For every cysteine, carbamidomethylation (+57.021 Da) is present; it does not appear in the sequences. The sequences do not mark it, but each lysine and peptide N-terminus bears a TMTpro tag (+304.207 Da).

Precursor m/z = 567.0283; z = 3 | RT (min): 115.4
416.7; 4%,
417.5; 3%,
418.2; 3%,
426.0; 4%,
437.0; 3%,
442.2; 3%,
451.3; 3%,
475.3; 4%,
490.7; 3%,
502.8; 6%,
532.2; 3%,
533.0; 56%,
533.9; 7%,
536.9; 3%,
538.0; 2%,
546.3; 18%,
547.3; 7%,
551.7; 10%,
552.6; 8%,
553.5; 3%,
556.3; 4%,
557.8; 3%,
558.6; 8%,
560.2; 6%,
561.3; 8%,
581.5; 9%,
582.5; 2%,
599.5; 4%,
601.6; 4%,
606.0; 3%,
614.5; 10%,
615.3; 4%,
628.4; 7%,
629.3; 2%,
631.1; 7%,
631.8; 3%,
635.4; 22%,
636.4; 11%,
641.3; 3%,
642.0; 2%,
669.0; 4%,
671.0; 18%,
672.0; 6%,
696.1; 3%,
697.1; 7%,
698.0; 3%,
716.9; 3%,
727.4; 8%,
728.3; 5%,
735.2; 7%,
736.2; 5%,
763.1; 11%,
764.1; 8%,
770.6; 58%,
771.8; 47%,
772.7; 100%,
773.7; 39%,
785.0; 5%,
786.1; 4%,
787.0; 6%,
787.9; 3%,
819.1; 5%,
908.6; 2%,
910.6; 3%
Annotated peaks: [(635.4, "y5"), (533.0, "b4(2+)"), (614.5, "b5(2+) +Y"), (671.0, "b6(2+) +L"), (763.1, "b8(2+) +IA"), (636.4, "y5+i")]
Peptide candidates:
1. LKVDYLIAR (0.98)
Theoretical neutral mass: 1698.0689 Da
Precursor error: -3.4 ppm
Backbone bonds with an ion: 4 of 8
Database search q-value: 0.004
Protein match: Rapamycin-insensitive companion of mTOR (RICTOR, Q6R327)
Location: 123-131
Measured neutral mass: 1698.063 Da
Order not fixed by the main ion series: L1-D4, I7-A8

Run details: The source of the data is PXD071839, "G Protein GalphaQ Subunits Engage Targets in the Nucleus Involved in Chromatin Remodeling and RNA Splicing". Sampled organism(s): Homo sapiens. Biotin labeling (500 µM, 1 h), streptavidin pulldown, on-bead trypsin digestion, TMT10plex labeling, high-pH reversed-phase fractionation into 8 fractions; nano-LC C18 on Orbitrap Fusion with multinotch SPS-MS3; Proteome Discoverer 2.4. Sample details: strain: HEK293A; material: cells; extract: streptavidin pulldown of biotinylated proteins; multiplexed conditions: Galphaq(Q209L)-TurboID, Galphaq(wild type)-TurboID, TurboID-CaaX control. The peptides come from proteins digested with trypsin. MS/MS on Orbitrap Fusion, fragmentation by CID. MS2 resolution: low (0.5 m/z tolerance).